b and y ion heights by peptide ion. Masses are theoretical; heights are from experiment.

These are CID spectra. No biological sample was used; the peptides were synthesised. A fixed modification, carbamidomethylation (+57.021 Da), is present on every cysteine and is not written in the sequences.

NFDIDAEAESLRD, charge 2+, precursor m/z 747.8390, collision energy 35
262.119 -> 200 b2
290.146 -> 110 y2
377.146 -> 260 b3
403.230 -> 100 y3
410.196 -> 50 y7(2+)
445.714 -> 20 y8(2+)
490.262 -> 600 y4
559.770 -> 40 y10(2+)
605.257 -> 150 b5
617.283 -> 40 y11(2+)
619.305 -> 310 y5
676.294 -> 180 b6
681.320 -> 900 b12(2+)
690.342 -> 540 y6
805.336 -> 180 b7
819.384 -> 270 y7
876.373 -> 140 b8
890.421 -> 260 y8
1005.416 -> 1000 b9
1092.448 -> 80 b10
1118.532 -> 210 y10
1205.532 -> 80 b11
1233.559 -> 430 y11

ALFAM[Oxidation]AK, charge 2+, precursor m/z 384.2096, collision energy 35
185.128 -> 330 b2
292.149 -> 70 y5(2+)
332.197 -> 60 b3
348.691 -> 20 y6(2+)
365.185 -> 10 y3
403.234 -> 10 b4
436.222 -> 110 y4
583.291 -> 1000 y5

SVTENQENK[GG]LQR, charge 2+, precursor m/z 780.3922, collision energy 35
288.155 -> 40 b3
303.178 -> 160 y2
416.262 -> 360 y3
417.198 -> 40 b4
451.246 -> 30 y6(2+)
515.275 -> 40 y7(2+)
531.241 -> 60 b5
572.765 -> 360 b9(2+)
629.307 -> 20 b10(2+)
636.818 -> 150 y9(2+)
658.399 -> 240 y4
659.299 -> 140 b6
687.342 -> 1000 y10(2+)
693.336 -> 30 b11(2+)
736.876 -> 150 y11(2+)
772.442 -> 930 y5
788.342 -> 50 b7
901.485 -> 310 y6
902.385 -> 110 b8
1029.544 -> 250 y7
1143.587 -> 260 y8
1144.523 -> 240 b9
1257.607 -> 120 b10
1272.629 -> 20 y9
1373.677 -> 20 y10
1385.666 -> 170 b11